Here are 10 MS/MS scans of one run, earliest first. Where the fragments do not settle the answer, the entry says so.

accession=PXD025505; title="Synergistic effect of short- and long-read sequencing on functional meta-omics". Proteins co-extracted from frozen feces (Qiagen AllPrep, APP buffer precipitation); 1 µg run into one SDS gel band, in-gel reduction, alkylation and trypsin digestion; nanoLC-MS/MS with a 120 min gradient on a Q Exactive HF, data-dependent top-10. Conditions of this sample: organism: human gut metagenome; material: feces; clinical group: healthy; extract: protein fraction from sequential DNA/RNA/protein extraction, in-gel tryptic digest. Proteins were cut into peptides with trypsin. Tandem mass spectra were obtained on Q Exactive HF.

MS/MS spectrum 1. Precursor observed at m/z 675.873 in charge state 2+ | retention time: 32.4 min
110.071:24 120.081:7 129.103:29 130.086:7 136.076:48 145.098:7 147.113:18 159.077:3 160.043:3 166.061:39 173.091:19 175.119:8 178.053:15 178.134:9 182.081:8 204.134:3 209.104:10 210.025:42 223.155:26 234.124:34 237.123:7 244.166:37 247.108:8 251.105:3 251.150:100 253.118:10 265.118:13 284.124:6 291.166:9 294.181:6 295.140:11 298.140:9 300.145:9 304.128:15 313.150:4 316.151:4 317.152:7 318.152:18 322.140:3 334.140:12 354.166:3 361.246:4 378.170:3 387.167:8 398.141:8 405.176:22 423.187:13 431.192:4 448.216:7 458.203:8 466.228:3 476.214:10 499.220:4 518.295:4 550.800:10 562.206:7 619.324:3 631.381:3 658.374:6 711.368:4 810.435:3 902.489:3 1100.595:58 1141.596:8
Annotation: 147.113 = y1 +K, 204.134 = y2 +G, 291.166 = y3 +S, 518.295 = y5 +QV, 631.381 = y6 +I, 1100.595 = y11, 550.800 = y11++, 619.324 = y12++ +H, 251.150 = b2 +LH, 129.103 = y1-H2O, 130.086 = y1-NH3, 223.155 = a2, 284.124 = internal PGE, 298.140 = internal ESV-H2O, 316.151 = internal ESV, 110.071 = immonium H
Match: LHPGESVIQVSGK, probability 0.99
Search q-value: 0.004
Precursor neutral mass: 1349.731 Da

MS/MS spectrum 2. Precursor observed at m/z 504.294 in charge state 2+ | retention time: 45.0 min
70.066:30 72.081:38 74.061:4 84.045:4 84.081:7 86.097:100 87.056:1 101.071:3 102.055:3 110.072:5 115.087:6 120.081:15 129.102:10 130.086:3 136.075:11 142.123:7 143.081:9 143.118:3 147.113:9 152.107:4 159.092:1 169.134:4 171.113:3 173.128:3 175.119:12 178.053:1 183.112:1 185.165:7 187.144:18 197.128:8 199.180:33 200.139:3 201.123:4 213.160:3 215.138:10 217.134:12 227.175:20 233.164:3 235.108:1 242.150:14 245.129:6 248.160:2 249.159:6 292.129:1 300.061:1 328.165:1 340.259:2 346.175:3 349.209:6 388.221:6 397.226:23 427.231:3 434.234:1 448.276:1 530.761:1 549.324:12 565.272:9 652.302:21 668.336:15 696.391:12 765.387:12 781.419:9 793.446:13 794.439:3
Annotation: 147.113 = y1 +K, 248.160 = y2 +T, 349.209 = y3 +T, 448.276 = y4 +V, 549.324 = y5 +T, 696.391 = y6 +F, 793.446 = y7 +P, 397.226 = y7++, 215.138 = b2 +LT, 129.102 = y1-H2O, 130.086 = y1-NH3, 388.221 = y7-H2O++, 197.128 = b2-H2O, 187.144 = a2, 173.128 = internal TV-CO, 183.112 = internal TV-H2O, 201.123 = internal TV, 217.134 = internal PF-CO, 245.129 = internal PF, 328.165 = internal TPF-H2O, 346.175 = internal TPF, 70.066 = immonium P, 72.081 = immonium V, 74.061 = immonium T, 84.081 = immonium K-NH3, 86.097 = immonium L/I, 120.081 = immonium F
Match: LTPFTVTTK, probability 0.99
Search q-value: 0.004
Precursor neutral mass: 1006.573 Da

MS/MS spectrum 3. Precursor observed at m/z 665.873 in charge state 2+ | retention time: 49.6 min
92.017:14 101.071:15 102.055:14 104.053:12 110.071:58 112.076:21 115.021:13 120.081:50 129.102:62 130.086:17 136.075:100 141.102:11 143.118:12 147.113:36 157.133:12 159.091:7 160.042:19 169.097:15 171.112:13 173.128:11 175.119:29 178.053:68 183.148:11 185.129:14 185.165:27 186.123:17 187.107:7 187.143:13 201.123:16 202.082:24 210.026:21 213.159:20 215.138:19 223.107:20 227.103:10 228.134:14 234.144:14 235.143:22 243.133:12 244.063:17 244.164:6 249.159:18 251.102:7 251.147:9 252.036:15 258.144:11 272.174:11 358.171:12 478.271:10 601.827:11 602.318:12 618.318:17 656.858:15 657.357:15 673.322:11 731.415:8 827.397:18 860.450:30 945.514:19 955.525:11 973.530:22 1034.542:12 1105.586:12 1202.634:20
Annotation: none
Match: no peptide assigned
Precursor neutral mass: 1329.731 Da

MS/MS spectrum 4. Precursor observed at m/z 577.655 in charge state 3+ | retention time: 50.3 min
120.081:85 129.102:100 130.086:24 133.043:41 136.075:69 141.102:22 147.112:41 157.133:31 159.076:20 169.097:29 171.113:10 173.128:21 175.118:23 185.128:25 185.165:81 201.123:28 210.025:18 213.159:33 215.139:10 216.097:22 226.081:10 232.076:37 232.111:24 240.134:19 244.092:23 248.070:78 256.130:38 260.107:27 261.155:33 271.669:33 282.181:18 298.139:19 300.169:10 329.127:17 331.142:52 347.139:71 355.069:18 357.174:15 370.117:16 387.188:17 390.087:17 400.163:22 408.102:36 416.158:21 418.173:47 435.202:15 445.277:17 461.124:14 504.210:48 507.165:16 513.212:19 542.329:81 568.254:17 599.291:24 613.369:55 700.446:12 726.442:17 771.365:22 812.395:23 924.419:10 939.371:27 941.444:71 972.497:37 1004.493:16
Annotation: 147.112 = y1 +K, 261.155 = y2 +N, 445.277 = y4 +AL, 542.329 = y5 +P, 271.669 = y5++, 613.369 = y6 +A, 726.442 = y7 +I, 1004.493 = b8, 129.102 = y1-H2O, 130.086 = y1-NH3, 136.075 = immonium Y
Match: LKEQYVNEIAPALNK via the M+1 peak, probability 0.90
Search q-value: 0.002
Precursor neutral mass: 1729.943 Da (M+1 peak)

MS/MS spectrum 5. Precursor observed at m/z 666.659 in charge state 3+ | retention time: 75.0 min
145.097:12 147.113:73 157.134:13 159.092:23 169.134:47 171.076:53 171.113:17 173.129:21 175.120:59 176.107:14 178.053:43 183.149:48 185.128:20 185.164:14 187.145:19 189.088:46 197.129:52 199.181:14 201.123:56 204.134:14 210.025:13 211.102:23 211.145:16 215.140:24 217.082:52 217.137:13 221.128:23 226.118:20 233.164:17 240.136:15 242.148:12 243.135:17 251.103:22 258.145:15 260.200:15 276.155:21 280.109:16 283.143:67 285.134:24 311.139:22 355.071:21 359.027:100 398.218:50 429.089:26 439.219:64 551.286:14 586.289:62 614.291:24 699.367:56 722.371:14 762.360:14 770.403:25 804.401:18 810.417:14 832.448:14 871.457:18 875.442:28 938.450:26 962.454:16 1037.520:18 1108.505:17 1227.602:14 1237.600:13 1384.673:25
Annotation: 147.113 = y1 +K, 276.155 = y2 +E, 439.219 = y3 +Y, 586.289 = y4 +F, 699.367 = y5 +L, 770.403 = y6 +A, 871.457 = y7 +T, 217.082 = b2 +TD, 614.291 = b5 +LFH, 810.417 = b7 +PV, 258.145 = y2-H2O, 285.134 = y4-NH3++, 1108.505 = b11-H2O, 189.088 = a2, 398.218 = internal LFH
Match: TDLFHPVGDGSTALFYEK via the M+1 peak, probability 0.99
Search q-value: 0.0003
Precursor neutral mass: 1996.955 Da (M+1 peak)

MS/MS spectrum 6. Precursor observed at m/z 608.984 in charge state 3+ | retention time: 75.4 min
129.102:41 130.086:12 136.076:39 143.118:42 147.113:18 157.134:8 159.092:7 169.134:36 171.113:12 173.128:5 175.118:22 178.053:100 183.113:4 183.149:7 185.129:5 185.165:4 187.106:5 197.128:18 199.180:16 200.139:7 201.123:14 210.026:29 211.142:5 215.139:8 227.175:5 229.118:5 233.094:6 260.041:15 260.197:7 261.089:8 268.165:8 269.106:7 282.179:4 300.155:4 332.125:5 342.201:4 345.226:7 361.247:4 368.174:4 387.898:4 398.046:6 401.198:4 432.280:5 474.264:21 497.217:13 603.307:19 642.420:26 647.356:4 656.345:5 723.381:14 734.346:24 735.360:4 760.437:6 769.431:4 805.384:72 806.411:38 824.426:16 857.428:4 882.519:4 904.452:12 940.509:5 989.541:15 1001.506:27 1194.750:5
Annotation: 175.118 = y1 +R, 345.226 = y3 +GL, 474.264 = y4 +E, 603.307 = y5 +E, 734.346 = y6 +M, 805.384 = y7 +A, 904.452 = y8 +V, 1001.506 = y9 +P, 269.106 = b2 +MH, 368.174 = b3 +V, 497.217 = b4 +E, 723.381 = b6 +LL, 824.426 = b7 +T, 656.345 = y12-NH3++, 806.411 = b7-H2O, 268.165 = internal PVA, 300.155 = internal EGL, 332.125 = internal AME, 342.201 = internal VEL
Match: MHVELLTPVAMEEGLR, probability 0.99
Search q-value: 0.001
Precursor neutral mass: 1823.930 Da

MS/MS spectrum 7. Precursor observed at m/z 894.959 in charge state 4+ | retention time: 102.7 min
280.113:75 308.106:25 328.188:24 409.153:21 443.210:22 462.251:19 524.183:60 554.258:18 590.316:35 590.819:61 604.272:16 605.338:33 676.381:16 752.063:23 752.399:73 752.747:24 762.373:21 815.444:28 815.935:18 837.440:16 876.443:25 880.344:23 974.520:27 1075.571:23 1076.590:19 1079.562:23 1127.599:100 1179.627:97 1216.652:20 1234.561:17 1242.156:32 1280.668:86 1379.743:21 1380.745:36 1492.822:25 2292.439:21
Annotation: 605.338 = y5, 676.381 = y6 +A, 1179.627 = y11, 590.316 = y11++, 1280.668 = y12 +T, 1379.743 = y13 +V, 1492.822 = y14 +L, 815.444 = y15++ +H, 1127.599 = y21++, 752.063 = y21+++, 308.106 = b2 +C[Carbamidomethyl]F, 409.153 = b3 +T, 524.183 = b4 +D, 880.344 = b7 +LQD, 280.113 = a2, 328.188 = internal DVL, 443.210 = internal DVLD, 590.819 = y11++ M+1, 752.399 = y21+++ M+1, 1380.745 = y13 M+1
Match: C[Carbamidomethyl]FTDLQDVLDIPEIDAVHLVTPPATHAPFSVR via the M+3 peak, probability 0.90
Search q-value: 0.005
Precursor neutral mass: 3575.807 Da (M+3 peak)

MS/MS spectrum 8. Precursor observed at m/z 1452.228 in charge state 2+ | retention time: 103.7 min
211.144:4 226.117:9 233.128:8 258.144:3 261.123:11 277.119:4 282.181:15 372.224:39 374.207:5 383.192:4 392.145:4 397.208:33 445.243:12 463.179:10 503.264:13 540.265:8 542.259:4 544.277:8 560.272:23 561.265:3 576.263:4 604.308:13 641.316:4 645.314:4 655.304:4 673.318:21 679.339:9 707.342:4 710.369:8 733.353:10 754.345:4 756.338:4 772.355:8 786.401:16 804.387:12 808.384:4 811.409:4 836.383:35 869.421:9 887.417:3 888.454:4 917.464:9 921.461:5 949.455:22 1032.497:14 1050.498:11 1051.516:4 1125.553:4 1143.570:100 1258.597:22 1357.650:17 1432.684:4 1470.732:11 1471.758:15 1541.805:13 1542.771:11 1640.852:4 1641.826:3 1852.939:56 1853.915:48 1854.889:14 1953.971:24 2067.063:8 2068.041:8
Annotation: 372.224 = y3 +PQK, 503.264 = y4 +M, 604.308 = y5 +T, 733.353 = y6 +E, 804.387 = y7 +A, 917.464 = y8 +L, 1143.570 = y10 +PE, 1258.597 = y11 +D, 1357.650 = y12 +V, 1470.732 = y13 +I, 1541.805 = y14 +A, 1640.852 = y15 +V, 1852.939 = y17 +PD, 1953.971 = y18 +T, 2067.063 = y19 +I, 261.123 = b2 +YP, 374.207 = b3 +I, 445.243 = b4 +A, 560.272 = b5 +D, 707.342 = b6 +F, 836.383 = b7 +E, 949.455 = b8 +I, 1050.498 = b9 +T, 1432.684 = b13, 258.144 = y2-NH3, 1125.553 = y10-H2O, 542.259 = b5-H2O, 1032.497 = b9-H2O, 233.128 = a2, 679.339 = a6, 808.384 = a7, 211.144 = internal PI, 226.117 = internal PQ, 277.119 = internal FE, 282.181 = internal PIA, 383.192 = internal PDVA, 392.145 = internal DFE, 397.208 = internal PIAD, 463.179 = internal ADFE, 540.265 = internal PELAE, 544.277 = internal PIADF, 641.316 = internal PELAET, 673.318 = internal PIADFE
Match: YPIADFEITPDVAIVDPELAETMPQK via the M+1 peak, probability 0.99
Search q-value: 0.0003
Precursor neutral mass: 2902.441 Da (M+1 peak)

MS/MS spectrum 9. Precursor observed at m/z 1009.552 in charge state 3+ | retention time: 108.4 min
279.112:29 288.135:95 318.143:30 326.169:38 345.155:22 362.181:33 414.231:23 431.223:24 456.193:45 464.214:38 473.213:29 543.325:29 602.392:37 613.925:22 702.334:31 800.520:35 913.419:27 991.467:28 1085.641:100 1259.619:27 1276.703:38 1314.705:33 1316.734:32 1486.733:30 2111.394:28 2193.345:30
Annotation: 602.392 = y6, 800.520 = y8 +VV, 1085.641 = y11 +GEV, 543.325 = y11++, 1276.703 = y24++, 288.135 = b2 +WT, 345.155 = b3 +G, 473.213 = b4 +Q, 456.193 = b4-NH3, 326.169 = internal PID
Match: WTGQPIDVTLKDDTQQLGEVVVTALGLK via the M+2 peak, probability 0.60; alternatively other, probability 0.40
Precursor neutral mass: 3025.634 Da (M+2 peak)

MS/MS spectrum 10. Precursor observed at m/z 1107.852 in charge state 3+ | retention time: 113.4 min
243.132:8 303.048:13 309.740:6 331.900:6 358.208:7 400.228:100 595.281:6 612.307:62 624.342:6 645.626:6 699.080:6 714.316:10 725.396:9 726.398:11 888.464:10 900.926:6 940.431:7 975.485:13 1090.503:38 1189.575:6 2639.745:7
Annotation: 400.228 = y3 +PQR, 612.307 = y5 +PD, 725.396 = y6 +I, 888.464 = y7 +Y, 975.485 = y8 +S, 1090.503 = y9 +D, 1189.575 = y10 +V, 714.316 = b7, 595.281 = y5-NH3, 243.132 = internal LE, 726.398 = y6 M+1
Match: ALEDPMGPWGDKIMELMDTVDSYIPDPQR via the M+2 peak, probability 0.90
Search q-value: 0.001
Precursor neutral mass: 3320.534 Da (M+2 peak)